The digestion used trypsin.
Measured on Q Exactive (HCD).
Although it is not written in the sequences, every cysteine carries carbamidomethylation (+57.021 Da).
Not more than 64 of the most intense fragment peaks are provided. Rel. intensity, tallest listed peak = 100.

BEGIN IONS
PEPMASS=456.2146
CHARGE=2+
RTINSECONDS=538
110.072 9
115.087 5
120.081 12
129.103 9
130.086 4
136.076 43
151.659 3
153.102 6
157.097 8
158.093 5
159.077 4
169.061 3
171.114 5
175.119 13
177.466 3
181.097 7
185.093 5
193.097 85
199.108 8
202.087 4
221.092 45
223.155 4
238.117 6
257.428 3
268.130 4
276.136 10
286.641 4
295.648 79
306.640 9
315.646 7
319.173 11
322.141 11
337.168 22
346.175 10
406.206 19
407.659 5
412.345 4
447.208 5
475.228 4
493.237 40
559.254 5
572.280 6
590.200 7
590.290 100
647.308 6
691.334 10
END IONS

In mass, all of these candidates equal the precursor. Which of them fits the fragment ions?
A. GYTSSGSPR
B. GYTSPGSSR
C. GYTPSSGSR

C. Series b and y, matched ions: 7 for A, 8 for B and 10 for C.

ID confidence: high, 99%
Ion assignments: 175.119 = y1, 319.173 = y3, 406.206 = y4, 493.237 = y5, 590.290 = y6, 295.648 = y6(2+), 691.334 = y7, 346.175 = y7(2+), 221.092 = b2, 322.141 = b3, 158.093 = y1-NH3, 475.228 = y5-H2O, 238.117 = y5-H2O(2+), 572.280 = y6-H2O, 286.641 = y6-H2O(2+), 337.168 = y7-H2O(2+), 193.097 = a2, 447.208 = prec-H2O(2+), 157.097 = int. PS-CO, 171.114 = int. TP-CO, 181.097 = int. TP-H2O, 185.093 = int. PS, 199.108 = int. TP, 136.076 = imm Y